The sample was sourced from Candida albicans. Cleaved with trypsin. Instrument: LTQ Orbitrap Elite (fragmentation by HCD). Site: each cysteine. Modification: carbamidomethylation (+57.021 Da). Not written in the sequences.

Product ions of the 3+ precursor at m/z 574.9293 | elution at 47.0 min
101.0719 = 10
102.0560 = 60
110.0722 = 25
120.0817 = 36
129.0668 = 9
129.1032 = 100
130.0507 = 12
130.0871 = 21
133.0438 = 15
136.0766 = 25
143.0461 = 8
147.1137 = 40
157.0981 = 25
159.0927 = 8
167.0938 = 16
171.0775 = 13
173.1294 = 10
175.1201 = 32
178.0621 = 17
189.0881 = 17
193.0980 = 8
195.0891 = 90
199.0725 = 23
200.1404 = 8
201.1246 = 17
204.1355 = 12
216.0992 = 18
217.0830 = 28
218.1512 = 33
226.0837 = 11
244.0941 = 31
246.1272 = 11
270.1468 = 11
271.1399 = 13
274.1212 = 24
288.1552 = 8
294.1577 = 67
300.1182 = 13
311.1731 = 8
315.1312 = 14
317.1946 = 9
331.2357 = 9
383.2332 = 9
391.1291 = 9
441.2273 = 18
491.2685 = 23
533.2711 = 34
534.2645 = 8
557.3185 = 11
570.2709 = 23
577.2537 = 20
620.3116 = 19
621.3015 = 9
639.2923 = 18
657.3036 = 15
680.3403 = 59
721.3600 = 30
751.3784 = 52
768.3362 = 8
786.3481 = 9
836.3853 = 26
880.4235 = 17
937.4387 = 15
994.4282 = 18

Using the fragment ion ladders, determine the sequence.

In neutral form, the 3+ precursor at m/z 574.9293 has a mass of 1721.766 Da.

y series, C-terminal residue first, counted from water plus a proton (19.018):
y1 147.1137: +128.0959 = K
y2 218.1512: +71.0375 = A
y3 331.2357: +113.0845 = L/I
y4 491.2685: +160.0328 = C(+57.02)
y5 620.3116: +129.0431 = E
y6 721.3600: +101.0484 = T
y7 836.3853: +115.0253 = D
y8 937.4387: +101.0534 = T
The last y ion falls 785.33 short of MH+, which corresponds to a gap, not read here

b ions read from the N-terminal end; the starting point is a proton (1.007):
b2 195.0891: +194.0818 = maybe G + H; order not shown
b3 294.1577: +99.0686 = V
b4 441.2273: +147.0696 = F
b5 570.2709: +129.0436 = E
b6 657.3036: +87.0327 = S
b7 786.3481: +129.0445 = E

Result: <194.0818>VFESETDTECLAK, incomplete where a mass is shown. Read L as L or I.

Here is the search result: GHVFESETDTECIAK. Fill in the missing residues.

- GH: calculated 194.080, observed 194.0818
Calculated mass 1721.757 Da; observed 1721.766 Da.

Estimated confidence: 0.99
Peak identities:
147.1137,y1
218.1512,y2
331.2357,y3
491.2685,y4
620.3116,y5
721.3600,y6
836.3853,y7
937.4387,y8
577.2537,y10++
195.0891,b2
294.1577,b3
441.2273,b4
570.2709,b5
657.3036,b6
786.3481,b7
129.1032,y1-H2O
130.0871,y1-NH3
200.1404,y2-H2O
201.1246,y2-NH3
639.2923,b6-H2O
768.3362,b7-H2O
167.0938,a2
189.0881,internal ES-CO
199.0725,internal ES-H2O
217.0830,internal ES
391.1291,internal TEC
102.0560,imm(E)
110.0722,imm(H)
120.0817,imm(F)
133.0438,imm(C(cam))
Apparently also in the isolation window: GVNEAFSEAAR, charge 2, m/z 575.78; its peaks: b2 157.0981, y1 175.1201, b3 271.1399, y3 317.1946, y5 533.2711, y6 680.3403, y7 751.3784, y8 880.4235